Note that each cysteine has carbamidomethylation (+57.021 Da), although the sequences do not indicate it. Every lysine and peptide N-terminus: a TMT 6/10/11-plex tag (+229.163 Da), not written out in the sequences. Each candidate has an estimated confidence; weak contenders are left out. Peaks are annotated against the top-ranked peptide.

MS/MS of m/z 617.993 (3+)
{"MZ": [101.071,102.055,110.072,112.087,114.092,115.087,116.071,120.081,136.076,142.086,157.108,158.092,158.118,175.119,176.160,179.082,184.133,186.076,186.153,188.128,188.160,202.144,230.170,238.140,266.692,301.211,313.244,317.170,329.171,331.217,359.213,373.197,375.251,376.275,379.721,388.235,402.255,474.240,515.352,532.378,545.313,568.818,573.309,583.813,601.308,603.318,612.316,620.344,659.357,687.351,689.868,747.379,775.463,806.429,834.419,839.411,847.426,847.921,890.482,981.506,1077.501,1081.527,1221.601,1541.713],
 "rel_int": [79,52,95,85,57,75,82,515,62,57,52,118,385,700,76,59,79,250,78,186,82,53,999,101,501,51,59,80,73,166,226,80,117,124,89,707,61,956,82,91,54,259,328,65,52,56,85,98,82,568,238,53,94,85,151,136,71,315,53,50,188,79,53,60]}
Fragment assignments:
* 175.12 = y1 +R
* 532.38 = y2 +K
* 266.69 = y2^2
* 331.22 = y3^2 +E
* 775.46 = y4 +N
* 388.24 = y4^2
* 890.48 = y5 +D
* 689.87 = y9^2
* 747.38 = y10^2 +D
* 359.21 = b1 +E
* 474.24 = b2 +D
* 573.31 = b3 +V
* 687.35 = b4 +N
* 834.42 = b5 +F
* 1077.50 = b7 +QD
* 157.11 = y1-H2O
* 158.09 = y1-NH3
* 515.35 = y2-NH3
* 379.72 = y4-NH3^2
* 545.31 = a3
* 659.36 = a4
* 806.43 = a5
* 612.32 = precursor-NH3^3
* 101.07 = imm. Q
* 102.06 = imm. E
* 112.09 = imm. R-NH3
* 120.08 = imm. F
* 230.17 = intact tag
First choice: EDVNFQDNEKR
Confidence: 99%
Elemental formula: C73[13C]8H128N20[15N]2O27 | Theoretical neutral mass: 1850.9528 Da | Share of listed intensity explained: 67% | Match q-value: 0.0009 | Protein: Serine/threonine-protein phosphatase 6 regulatory ankyrin repeat subunit A (Ankrd28, Q505D1) | Location: 32-42 | Protein's organism: Mus musculus | Order not shown by the fragments: none

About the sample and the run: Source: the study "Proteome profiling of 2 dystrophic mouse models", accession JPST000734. This one is from Mus musculus. Conditions of this sample: strain: C57BL/6 background; material: tibialis anterior muscle; health: mixed: healthy and Duchenne muscular dystrophy models; multiplexed genotypes: wild type, mdx, mdx52 (3 mice each); fraction: IEF fraction 32. Protease for the digest: trypsin. Fragmentation was carried out by HCD, with Q Exactive as the instrument.